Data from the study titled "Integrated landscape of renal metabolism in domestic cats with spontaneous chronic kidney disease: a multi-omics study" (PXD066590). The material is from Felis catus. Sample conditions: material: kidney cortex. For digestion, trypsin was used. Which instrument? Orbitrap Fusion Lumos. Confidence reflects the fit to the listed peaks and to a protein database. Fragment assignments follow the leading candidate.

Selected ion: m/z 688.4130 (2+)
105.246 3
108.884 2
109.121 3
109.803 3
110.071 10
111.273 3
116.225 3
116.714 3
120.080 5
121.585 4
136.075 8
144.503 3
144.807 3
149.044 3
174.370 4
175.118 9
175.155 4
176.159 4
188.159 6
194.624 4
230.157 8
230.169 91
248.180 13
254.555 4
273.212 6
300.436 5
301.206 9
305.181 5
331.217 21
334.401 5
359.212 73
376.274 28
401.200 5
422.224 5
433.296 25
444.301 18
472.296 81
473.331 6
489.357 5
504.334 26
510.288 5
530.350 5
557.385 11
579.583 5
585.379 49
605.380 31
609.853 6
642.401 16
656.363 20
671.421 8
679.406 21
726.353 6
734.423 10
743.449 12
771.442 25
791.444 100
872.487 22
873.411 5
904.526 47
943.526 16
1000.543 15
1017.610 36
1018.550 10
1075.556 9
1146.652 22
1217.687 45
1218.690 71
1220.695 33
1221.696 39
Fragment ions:
230.17 → intact tag
331.22 → a1
359.21 → b1
376.27 → y1
401.20 → int IGET
433.30 → y2
444.30 → a2
472.30 → b2
504.33 → y3
557.39 → a3
585.38 → b3
605.38 → y4
642.40 → b4
679.41 → precursor-H2O^2
734.42 → y5
743.45 → a5
771.44 → b5
791.44 → y6
872.49 → b6
904.53 → y7
943.53 → b7
1000.54 → b8
1017.61 → y8
Best match: [TMT6plex]-ELIGETAGK[TMT6plex]
Confidence: very high
Calculated mass: 1374.8124 Da
Precursor mass error: -0.7 ppm
Intensity explained: 64%
From protein: Argininosuccinate lyase (ASL, A0ABI7XXS6)
Taxon: Felis catus
Residues the ladder does not order: none